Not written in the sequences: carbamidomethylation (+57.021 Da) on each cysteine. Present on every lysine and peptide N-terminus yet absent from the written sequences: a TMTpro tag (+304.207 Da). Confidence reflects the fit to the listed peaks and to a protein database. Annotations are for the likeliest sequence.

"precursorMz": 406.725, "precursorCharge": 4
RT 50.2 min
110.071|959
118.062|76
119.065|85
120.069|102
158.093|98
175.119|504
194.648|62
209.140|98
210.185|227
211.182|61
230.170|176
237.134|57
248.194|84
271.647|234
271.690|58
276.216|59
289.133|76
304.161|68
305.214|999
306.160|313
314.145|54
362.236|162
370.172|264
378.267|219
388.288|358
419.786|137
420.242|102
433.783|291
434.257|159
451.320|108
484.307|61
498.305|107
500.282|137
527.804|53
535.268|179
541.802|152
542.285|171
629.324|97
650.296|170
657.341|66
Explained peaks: 175.12 = y1 +R; 306.16 = y2 +M; 542.29 = y4 +HV; 271.65 = y4(2+); 420.24 = b1 +D; 535.27 = b2 +D; 650.30 = b3 +D; 541.80 = b4(2+) +K; 158.09 = y1-NH3; 289.13 = y2-NH3; 110.07 = immonium H; 305.21 = tag ion
Likeliest peptide: DDDKHVMR (confidence 0.99)
Mods: only the fixed ones; Molecular formula: C56[13C]14H116N16[15N]4O21S; Calculated mass: 1622.8696 Da; Cleavages seen: 6 of 7; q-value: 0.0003; From protein: Coiled-coil domain-containing protein 124 (CCDC124, Q96CT7); Order taken from the database: H5-V6

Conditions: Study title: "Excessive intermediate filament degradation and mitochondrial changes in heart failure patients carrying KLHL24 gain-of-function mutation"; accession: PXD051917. Species: Homo sapiens. Proteins were digested with trypsin. Instrument = Orbitrap Exploris 480; fragmentation = HCD.